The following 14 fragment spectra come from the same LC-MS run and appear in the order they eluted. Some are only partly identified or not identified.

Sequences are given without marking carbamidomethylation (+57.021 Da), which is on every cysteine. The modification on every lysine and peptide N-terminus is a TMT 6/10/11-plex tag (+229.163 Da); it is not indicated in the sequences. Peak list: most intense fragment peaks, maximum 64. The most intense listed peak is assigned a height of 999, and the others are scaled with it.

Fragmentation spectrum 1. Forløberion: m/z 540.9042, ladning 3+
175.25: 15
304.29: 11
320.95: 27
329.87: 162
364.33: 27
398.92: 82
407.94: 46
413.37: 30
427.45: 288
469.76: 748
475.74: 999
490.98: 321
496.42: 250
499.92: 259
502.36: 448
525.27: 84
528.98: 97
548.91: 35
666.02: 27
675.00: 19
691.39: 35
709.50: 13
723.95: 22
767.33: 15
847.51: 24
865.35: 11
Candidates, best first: {"QS(ph)PSSS(ph)PTRER": 0.95}
Mods: phosphorylation on S2 and phosphorylation on S6
Elemental formula: C56[13C]4H104N19[15N]O28P2
Calculated monoisotopic mass: 1619.6909 Da
Cleavages seen: 6 of 10
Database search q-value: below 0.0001
Neutral mass: 1619.691 Da
Marked peaks:
175.25 → y1
304.29 → y2
329.87 → y5++
413.37 → y6++
548.91 → y9++
525.27 → b2
709.50 → b4
398.92 → b5++
723.95 → b10++
320.95 → y5-H2O++
364.33 → y6-H3PO4++
407.94 → y7-H3PO4++
499.92 → y9-H3PO4++
427.45 → b2-H3PO4
691.39 → b4-H2O
865.35 → b6-H3PO4
675.00 → b10-H3PO4++

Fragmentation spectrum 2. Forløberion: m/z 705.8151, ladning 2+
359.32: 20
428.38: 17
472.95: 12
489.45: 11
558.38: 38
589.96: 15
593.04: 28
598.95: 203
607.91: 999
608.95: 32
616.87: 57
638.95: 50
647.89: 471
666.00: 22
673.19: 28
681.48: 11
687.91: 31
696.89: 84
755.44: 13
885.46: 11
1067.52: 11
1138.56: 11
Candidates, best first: {"ATSS(ph)TQS(ph)LAR": 0.70, "ATS(ph)STQS(ph)LAR": 0.10, "AT(ph)SSTQS(ph)LAR": 0.05}
These differ only in where the modification sits.
Neutral mass: 1409.616 Da
Marked peaks for the first candidate:
359.32 → y3
885.46 → b6
428.38 → y4-H3PO4
558.38 → b4-H3PO4
1067.52 → b8-H3PO4
1138.56 → b9-H3PO4
696.89 → precursor-H2O++

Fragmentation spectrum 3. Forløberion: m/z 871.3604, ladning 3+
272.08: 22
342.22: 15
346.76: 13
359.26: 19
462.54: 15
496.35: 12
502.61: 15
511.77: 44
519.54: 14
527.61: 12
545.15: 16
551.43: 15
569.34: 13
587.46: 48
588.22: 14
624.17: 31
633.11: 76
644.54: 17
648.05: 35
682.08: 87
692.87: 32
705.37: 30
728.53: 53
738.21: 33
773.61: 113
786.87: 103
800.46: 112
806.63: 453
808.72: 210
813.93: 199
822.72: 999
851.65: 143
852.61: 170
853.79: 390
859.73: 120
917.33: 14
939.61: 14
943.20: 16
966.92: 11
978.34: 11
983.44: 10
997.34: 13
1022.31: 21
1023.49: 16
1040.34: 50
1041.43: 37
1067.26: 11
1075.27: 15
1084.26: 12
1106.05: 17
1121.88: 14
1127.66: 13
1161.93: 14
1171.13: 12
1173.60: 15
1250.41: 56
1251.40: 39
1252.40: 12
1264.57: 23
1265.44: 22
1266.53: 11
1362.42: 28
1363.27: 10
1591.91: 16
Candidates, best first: {"DM(ox)AECSTPLPEDCS(ph)PTHSPR": 0.95}
Mods: oxidation on M2 and phosphorylation on S14
Elemental formula: C99[13C]4H164N28[15N]O42PS3
Calculated monoisotopic mass: 2611.0593 Da
Cleavages seen: 3 of 19
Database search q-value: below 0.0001
Neutral mass: 2611.059 Da
Marked peaks:
272.08 → y2
1362.42 → y11
682.08 → y11++
786.87 → y13++
1040.34 → b7
1250.41 → b9
624.17 → y10-H2O++
1264.57 → y11-H3PO4
1022.31 → b7-H2O
1023.49 → b7-H2O isotope
1041.43 → b7 isotope
1251.40 → b9 isotope
1363.27 → y11 isotope

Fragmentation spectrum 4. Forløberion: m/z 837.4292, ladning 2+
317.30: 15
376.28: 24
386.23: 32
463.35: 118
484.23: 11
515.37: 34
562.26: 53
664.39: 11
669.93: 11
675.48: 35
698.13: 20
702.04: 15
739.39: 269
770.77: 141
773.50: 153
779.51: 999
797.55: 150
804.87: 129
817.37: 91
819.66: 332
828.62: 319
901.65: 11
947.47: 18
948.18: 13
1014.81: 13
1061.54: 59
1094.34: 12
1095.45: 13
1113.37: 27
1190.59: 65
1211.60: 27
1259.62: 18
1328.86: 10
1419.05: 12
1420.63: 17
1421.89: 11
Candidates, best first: {"SS(ph)ENNGTLVSK": 0.90, "S(ph)SENNGTLVSK": 0.10}
These differ only in where the modification sits.
Mods: phosphorylation on S2
Elemental formula: C61[13C]8H119N16[15N]2O27P
Calculated monoisotopic mass: 1672.8439 Da
Cleavages seen: 6 of 10
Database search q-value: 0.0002
Neutral mass: 1672.844 Da
Marked peaks for the first candidate:
376.28 → y1
463.35 → y2
562.26 → y3
675.48 → y4
1061.54 → y8
1190.59 → y9
484.23 → b2
1211.60 → b9
1259.62 → y10-H3PO4
386.23 → b2-H3PO4
515.37 → b3-H3PO4
1113.37 → b9-H3PO4
828.62 → precursor-H2O++

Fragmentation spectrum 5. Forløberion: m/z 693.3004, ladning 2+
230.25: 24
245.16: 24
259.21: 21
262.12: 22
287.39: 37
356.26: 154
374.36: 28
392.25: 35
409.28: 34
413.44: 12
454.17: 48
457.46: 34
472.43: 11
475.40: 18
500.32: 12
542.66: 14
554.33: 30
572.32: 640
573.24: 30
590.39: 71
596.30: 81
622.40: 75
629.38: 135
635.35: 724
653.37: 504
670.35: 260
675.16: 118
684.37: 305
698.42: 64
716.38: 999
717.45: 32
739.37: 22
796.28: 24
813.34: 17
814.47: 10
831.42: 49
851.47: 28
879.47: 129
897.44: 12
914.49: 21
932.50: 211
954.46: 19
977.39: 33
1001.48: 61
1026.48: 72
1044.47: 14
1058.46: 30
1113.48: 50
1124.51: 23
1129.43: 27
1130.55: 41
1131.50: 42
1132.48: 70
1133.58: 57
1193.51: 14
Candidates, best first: {"GS(ph)TDSGYFSR": 0.98}
Mods: phosphorylation on S2
Elemental formula: C53[13C]4H86N14[15N]O23P
Calculated monoisotopic mass: 1384.5863 Da
Cleavages seen: 7 of 9
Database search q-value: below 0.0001
Neutral mass: 1384.586 Da
Marked peaks:
262.12 → y2
409.28 → y3
629.38 → y5
716.38 → y6
831.42 → y7
932.50 → y8
287.39 → b1
454.17 → b2
670.35 → b4
977.39 → b7
1124.51 → b8
245.16 → y2-NH3
392.25 → y3-NH3
554.33 → y4-H2O
698.42 → y6-H2O
914.49 → y8-H2O
1001.48 → y9-H3PO4
356.26 → b2-H3PO4
457.46 → b3-H3PO4
739.37 → b5-H2O
796.28 → b6-H2O
879.47 → b7-H3PO4
1026.48 → b8-H3PO4
1113.48 → b9-H3PO4
1193.51 → b9-H2O
259.21 → a1
572.32 → y4 or b4-H3PO4
684.37 → precursor-H2O++
717.45 → y6 isotope

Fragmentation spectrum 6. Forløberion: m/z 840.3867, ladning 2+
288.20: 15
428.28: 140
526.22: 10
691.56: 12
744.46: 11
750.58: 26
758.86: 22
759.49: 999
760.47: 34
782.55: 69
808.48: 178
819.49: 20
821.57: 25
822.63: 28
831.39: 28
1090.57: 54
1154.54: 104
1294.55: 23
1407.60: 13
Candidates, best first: {"M(ox)GSGIQYGDAS(ph)LR": 0.90}
Mods: oxidation on M1 and phosphorylation on S11
Elemental formula: C64[13C]4H112N18[15N]O26PS
Calculated monoisotopic mass: 1678.7589 Da
Cleavages seen: 3 of 12
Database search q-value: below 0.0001
Neutral mass: 1678.759 Da
Marked peaks:
288.20 → y2
526.22 → y4
819.49 → b6
1154.54 → b9
428.28 → y4-H3PO4
1294.55 → b11-H3PO4
1407.60 → b12-H3PO4
831.39 → precursor-H2O++

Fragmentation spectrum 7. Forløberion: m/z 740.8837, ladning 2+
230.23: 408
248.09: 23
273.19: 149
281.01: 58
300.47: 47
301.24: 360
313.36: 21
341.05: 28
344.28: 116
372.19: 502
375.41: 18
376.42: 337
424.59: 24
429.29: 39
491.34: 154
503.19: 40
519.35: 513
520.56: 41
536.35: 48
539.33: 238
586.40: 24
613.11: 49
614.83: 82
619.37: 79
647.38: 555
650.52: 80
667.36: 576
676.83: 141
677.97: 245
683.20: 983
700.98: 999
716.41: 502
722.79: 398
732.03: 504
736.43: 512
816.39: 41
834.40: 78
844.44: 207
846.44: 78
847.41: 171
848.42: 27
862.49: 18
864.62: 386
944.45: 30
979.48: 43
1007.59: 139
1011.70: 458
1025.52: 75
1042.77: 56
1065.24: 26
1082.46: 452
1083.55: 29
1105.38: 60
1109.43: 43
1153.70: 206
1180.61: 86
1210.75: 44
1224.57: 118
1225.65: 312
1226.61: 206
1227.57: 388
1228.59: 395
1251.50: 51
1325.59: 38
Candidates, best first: {"AAFQS(ph)QYK": 0.99}
Mods: phosphorylation on S5
Elemental formula: C59[13C]8H104N13[15N]2O20P
Calculated monoisotopic mass: 1479.7529 Da
Cleavages seen: 7 of 7
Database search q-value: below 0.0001
Neutral mass: 1479.753 Da
Marked peaks:
376.42 → y1
539.33 → y2
667.36 → y3
834.40 → y4
1109.43 → y6
1180.61 → y7
301.24 → b1
372.19 → b2
519.35 → b3
647.38 → b4
1105.38 → b7
736.43 → y4-H3PO4
816.39 → y4-H2O
864.62 → y5-H3PO4
944.45 → y5-H2O
1011.70 → y6-H3PO4
1082.46 → y7-H3PO4
716.41 → b5-H3PO4
844.44 → b6-H3PO4
1007.59 → b7-H3PO4
273.19 → a1
344.28 → a2
491.34 → a3
619.37 → a4
732.03 → precursor-H2O++
1083.55 → y7-H3PO4 isotope

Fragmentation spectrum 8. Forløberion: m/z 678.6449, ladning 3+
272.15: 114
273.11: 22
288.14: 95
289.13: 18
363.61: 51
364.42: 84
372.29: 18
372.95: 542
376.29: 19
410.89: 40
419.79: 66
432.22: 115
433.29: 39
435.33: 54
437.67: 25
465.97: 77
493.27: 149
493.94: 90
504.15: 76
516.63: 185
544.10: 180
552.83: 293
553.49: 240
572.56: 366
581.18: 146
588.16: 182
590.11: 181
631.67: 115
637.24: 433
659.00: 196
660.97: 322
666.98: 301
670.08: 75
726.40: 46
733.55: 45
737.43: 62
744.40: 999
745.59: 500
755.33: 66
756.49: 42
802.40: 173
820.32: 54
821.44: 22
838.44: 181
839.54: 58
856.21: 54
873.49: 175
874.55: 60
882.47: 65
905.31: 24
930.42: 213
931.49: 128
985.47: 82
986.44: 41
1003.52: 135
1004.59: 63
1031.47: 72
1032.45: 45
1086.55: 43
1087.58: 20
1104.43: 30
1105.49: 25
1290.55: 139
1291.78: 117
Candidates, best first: {"ASS(ph)VTTFTGEPNTCPR": 0.55, "AS(ph)SVTTFTGEPNTCPR": 0.40}
These differ only in where the modification sits.
Neutral mass: 2032.913 Da
Marked peaks for the first candidate:
272.15 → y2
432.22 → y3
744.40 → y6
372.95 → y6++
873.49 → y7
930.42 → y8
465.97 → y8++
1031.47 → y9
516.63 → y9++
590.11 → y10++
755.33 → b5
1003.52 → b7
1104.43 → b8
552.83 → b8++
1290.55 → b10
726.40 → y6-H2O
737.43 → b5-H2O
838.44 → b6-H2O
985.47 → b7-H2O
1086.55 → b8-H2O
572.56 → b9-H2O++
433.29 → y3 isotope
745.59 → y6 isotope
756.49 → b5 isotope
839.54 → b6-H2O isotope
874.55 → y7 isotope
931.49 → y8 isotope
986.44 → b7-H2O isotope
1004.59 → b7 isotope
1032.45 → y9 isotope
1087.58 → b8-H2O isotope
1105.49 → b8 isotope

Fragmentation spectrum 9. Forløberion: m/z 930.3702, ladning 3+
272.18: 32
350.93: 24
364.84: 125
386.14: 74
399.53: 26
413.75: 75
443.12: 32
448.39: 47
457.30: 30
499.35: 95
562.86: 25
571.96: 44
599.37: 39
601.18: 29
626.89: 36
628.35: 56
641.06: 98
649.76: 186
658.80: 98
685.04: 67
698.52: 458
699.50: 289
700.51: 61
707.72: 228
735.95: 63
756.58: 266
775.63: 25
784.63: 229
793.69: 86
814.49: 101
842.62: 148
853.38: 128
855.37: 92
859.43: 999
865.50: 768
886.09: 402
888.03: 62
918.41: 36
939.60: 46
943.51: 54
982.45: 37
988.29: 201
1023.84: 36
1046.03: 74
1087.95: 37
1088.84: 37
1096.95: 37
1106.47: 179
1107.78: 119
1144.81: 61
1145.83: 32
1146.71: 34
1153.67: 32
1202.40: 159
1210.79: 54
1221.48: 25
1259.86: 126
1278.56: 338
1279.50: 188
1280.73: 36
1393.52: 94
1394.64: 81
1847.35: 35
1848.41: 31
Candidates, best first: {"GRS(ph)SESS(ph)CGVDGDYEDAELNPR": 0.25, "GRS(ph)SES(ph)SCGVDGDYEDAELNPR": 0.25, "GRSS(ph)ESS(ph)CGVDGDYEDAELNPR": 0.25, "GRSS(ph)ES(ph)SCGVDGDYEDAELNPR": 0.20}
These differ only in where the modification sits.
Neutral mass: 2788.089 Da
Marked peaks for the first candidate:
272.18 → y2
386.14 → y3
499.35 → y4
628.35 → y5
814.49 → y7
943.51 → y8
1106.47 → y9
1221.48 → y10
1278.56 → y11
1393.52 → y12
855.37 → y15++
443.12 → b2
413.75 → b5++
457.30 → b6++
698.52 → b10++
756.58 → b11++
784.63 → b12++
842.62 → b13++
988.29 → b15++
1046.03 → b16++
1202.40 → b19++
1259.86 → b20++
599.37 → b4-H3PO4
364.84 → b5-H3PO4++
571.96 → b8-H3PO4++
707.72 → b11-H3PO4++
735.95 → b12-H3PO4++
793.69 → b13-H3PO4++
939.60 → b15-H3PO4++
1096.95 → b18-H3PO4++
1153.67 → b19-H3PO4++
1210.79 → b20-H3PO4++
1394.64 → y12 isotope

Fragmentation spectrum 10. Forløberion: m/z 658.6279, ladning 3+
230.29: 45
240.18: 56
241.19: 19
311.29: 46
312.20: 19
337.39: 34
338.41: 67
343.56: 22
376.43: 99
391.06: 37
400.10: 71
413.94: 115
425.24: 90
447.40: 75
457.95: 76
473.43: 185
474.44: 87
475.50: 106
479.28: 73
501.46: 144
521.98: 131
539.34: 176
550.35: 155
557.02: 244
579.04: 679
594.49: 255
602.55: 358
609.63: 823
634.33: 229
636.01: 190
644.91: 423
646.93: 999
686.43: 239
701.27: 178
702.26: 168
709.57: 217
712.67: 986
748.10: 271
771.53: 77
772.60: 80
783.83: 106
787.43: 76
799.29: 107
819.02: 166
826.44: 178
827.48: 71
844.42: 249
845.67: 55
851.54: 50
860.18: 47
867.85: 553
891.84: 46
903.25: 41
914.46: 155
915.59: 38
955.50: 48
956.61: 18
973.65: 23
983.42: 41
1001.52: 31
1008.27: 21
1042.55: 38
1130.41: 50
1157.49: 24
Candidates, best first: {"TSS(ph)TLDSEGTFNSYR": 0.45, "TS(ph)STLDSEGTFNSYR": 0.40, "TSST(ph)LDSEGTFNSYR": 0.10}
These differ only in where the modification sits.
Neutral mass: 1972.862 Da
Marked peaks for the first candidate:
425.24 → y3
539.34 → y4
686.43 → y5
787.43 → y6
844.42 → y7
973.65 → y8
914.46 → b6
1001.52 → b7
501.46 → b7++
1130.41 → b8
594.49 → b9++
819.02 → b13++
826.44 → y7-H2O
413.94 → y7-H2O++
955.50 → y8-H2O
1042.55 → y9-H2O
521.98 → y9-H2O++
983.42 → b7-H2O
557.02 → b8-H2O++
709.57 → b11-H2O++
851.54 → b14-H3PO4++
636.01 → b10-H2O++ or y11-H2O++
644.91 → y11++ or b10++
915.59 → b6 isotope
956.61 → y8-H2O isotope

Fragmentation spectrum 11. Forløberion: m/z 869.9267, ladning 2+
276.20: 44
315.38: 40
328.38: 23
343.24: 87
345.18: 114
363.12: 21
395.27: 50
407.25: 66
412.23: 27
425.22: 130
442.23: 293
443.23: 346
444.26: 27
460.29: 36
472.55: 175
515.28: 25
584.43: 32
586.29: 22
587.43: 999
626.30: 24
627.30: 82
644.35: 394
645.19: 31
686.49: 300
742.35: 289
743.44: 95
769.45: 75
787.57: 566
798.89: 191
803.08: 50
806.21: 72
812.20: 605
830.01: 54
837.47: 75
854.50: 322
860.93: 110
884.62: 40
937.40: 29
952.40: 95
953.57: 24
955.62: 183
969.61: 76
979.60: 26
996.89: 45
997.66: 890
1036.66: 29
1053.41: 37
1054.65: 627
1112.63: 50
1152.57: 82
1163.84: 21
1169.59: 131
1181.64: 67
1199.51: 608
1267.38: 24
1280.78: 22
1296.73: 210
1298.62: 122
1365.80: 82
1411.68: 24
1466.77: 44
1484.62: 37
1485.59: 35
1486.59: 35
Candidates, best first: {"IEDVTPIPSDS(ph)TR": 0.95, "IEDVTPIPSDST(ph)R": 0.05}
These differ only in where the modification sits.
Mods: phosphorylation on S11
Elemental formula: C68[13C]4H121N17[15N]O29P
Calculated monoisotopic mass: 1737.8389 Da
Cleavages seen: 10 of 12
Neutral mass: 1737.839 Da
Marked peaks for the first candidate:
276.20 → y2
443.23 → y3
742.35 → y6
952.40 → y8
1053.41 → y9
1152.57 → y10
343.24 → b1
472.55 → b2
587.43 → b3
686.49 → b4
787.57 → b5
884.62 → b6
997.66 → b7
1181.64 → b9
1296.73 → b10
345.18 → y3-H3PO4
425.22 → y3-H2O
460.29 → y4-H3PO4
627.30 → y5-H2O
644.35 → y6-H3PO4
837.47 → y7-H2O
854.50 → y8-H3PO4
955.62 → y9-H3PO4
1054.65 → y10-H3PO4
1169.59 → y11-H3PO4
1298.62 → y12-H3PO4
769.45 → b5-H2O
979.60 → b7-H2O
1163.84 → b9-H2O
1365.80 → b11-H3PO4
1466.77 → b12-H3PO4
315.38 → a1
969.61 → a7
860.93 → precursor-H2O++
444.26 → y3 isotope
743.44 → y6 isotope
953.57 → y8 isotope

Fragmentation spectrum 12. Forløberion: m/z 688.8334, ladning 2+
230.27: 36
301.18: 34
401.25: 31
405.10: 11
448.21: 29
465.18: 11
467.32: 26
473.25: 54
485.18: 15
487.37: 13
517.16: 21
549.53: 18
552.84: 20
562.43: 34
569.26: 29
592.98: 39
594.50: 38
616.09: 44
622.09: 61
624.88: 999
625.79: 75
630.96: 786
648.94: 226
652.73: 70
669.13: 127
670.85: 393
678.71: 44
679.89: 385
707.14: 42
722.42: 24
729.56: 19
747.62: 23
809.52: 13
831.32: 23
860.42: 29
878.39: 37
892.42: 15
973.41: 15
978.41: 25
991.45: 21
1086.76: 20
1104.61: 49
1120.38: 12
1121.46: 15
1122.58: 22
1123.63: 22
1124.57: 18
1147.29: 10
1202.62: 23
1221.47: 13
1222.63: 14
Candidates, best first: {"AFNCSS(ph)LLR": 0.85}
Mods: phosphorylation on S6
Elemental formula: C53[13C]4H95N15[15N]O19PS
Calculated monoisotopic mass: 1375.6522 Da
Cleavages seen: 6 of 8
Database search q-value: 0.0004
Neutral mass: 1375.652 Da
Marked peaks:
401.25 → y3
301.18 → b1
448.21 → b2
562.43 → b3
722.42 → b4
1202.62 → b8
831.32 → y7-H3PO4
978.41 → y8-H3PO4
878.39 → b6-H3PO4
991.45 → b7-H3PO4
1104.61 → b8-H3PO4
679.89 → precursor-H2O++

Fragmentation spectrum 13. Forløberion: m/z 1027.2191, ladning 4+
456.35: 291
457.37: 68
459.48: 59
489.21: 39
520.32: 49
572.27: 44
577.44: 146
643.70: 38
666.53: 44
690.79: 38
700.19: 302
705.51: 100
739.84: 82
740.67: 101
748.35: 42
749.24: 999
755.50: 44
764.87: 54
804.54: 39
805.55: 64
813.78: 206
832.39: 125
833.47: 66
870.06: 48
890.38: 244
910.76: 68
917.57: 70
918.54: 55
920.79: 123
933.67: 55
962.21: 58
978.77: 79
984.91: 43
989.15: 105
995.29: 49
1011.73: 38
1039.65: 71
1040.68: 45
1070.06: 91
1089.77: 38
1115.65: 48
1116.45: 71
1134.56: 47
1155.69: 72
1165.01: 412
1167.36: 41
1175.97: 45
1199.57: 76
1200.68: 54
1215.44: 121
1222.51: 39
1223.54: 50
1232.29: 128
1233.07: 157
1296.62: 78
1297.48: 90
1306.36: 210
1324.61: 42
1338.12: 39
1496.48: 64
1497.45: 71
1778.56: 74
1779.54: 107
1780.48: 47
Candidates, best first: {"LIPLDEECSM(ox)DETPYVETLEPGGSGGS(ph)PDGAGGSK": 0.80, "LIPLDEECSM(ox)DETPYVETLEPGGS(ph)GGSPDGAGGSK": 0.15}
These differ only in where the modification sits.
Neutral mass: 4104.847 Da
Marked peaks for the first candidate:
520.32 → y3
577.44 → y4
705.51 → y6
917.57 → y8
459.48 → y8++
1496.48 → y15
749.24 → y15++
813.78 → y16++
870.06 → y17++
920.79 → y18++
984.91 → y19++
1165.01 → y22++
1215.44 → y23++
456.35 → b2
666.53 → b4
1039.65 → b7
1199.57 → b8
1324.61 → y13-H2O
1115.65 → y22-H3PO4++
1232.29 → b19-H2O++
1296.62 → b20-H2O++
700.19 → y15-H3PO4++ or y14++
457.37 → b2 isotope
1040.68 → b7 isotope
1200.68 → b8 isotope
1497.45 → y15 isotope

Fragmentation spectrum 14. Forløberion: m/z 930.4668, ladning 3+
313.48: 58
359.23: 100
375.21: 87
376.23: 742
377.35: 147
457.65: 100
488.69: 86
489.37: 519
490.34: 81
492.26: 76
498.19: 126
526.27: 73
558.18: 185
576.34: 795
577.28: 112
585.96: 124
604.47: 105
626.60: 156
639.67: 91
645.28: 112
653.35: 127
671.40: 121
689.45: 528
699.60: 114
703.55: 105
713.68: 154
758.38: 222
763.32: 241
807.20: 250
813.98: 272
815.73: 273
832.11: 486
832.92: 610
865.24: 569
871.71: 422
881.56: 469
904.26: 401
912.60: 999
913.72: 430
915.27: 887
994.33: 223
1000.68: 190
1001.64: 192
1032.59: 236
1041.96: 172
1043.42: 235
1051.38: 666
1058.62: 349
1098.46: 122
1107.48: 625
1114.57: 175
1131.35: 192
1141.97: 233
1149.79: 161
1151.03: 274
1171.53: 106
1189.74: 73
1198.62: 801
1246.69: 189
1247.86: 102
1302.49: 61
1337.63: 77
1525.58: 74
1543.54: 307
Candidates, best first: {"SASS(ph)NSAEAGGDTVTLDDILSLK": 0.30, "SAS(ph)SNSAEAGGDTVTLDDILSLK": 0.25, "SASSNS(ph)AEAGGDTVTLDDILSLK": 0.25, "S(ph)ASSNSAEAGGDTVTLDDILSLK": 0.10}
These differ only in where the modification sits.
Neutral mass: 2788.379 Da
Marked peaks for the first candidate:
376.23 → y1
489.37 → y2
576.34 → y3
689.45 → y4
1032.59 → y7
1246.69 → y9
457.65 → b7++
1043.42 → b8
1114.57 → b9
1171.53 → b10
1543.54 → b14
994.33 → b18++
1051.38 → b19++
1107.48 → b20++
1151.03 → b21++
359.23 → y1-NH3
671.40 → y4-H2O
713.68 → b13-H2O++
1525.58 → b14-H2O
763.32 → b14-H2O++
813.98 → b15-H2O++
1041.96 → b19-H2O++
1058.62 → b20-H3PO4++
1098.46 → b20-H2O++
1141.97 → b21-H2O++
1198.62 → b22-H2O++
377.35 → y1 isotope
490.34 → y2 isotope
577.28 → y3 isotope
1247.86 → y9 isotope

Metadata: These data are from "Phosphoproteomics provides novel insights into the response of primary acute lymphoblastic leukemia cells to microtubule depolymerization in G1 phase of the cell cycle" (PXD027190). The analysed material came from Homo sapiens. The study asks which protein expression and phosphorylation changes follow microtubule depolymerization by vincristine in G1-phase primary acute lymphoblastic leukemia cells. Elutriated G1 cells were treated with vehicle or vincristine for 12 h, with or without palbociclib pretreatment to block death induction, in biological triplicate and measured by TMT-multiplexed phosphoproteomics and total proteomics. The sample: strain: ALL-5 primary acute lymphoblastic leukemia cells; material: cells (G1 phase, elutriated); health: acute lymphoblastic leukemia; medium: Iscove's Modified Dulbecco's Medium with supplements; extract: phosphopeptide enriched (TiO2 and Fe-NTA). Digestion of the proteins employed trypsin. MS instrument: Orbitrap Fusion Lumos. Fragment masses are of low resolution, good to about 0.5 m/z.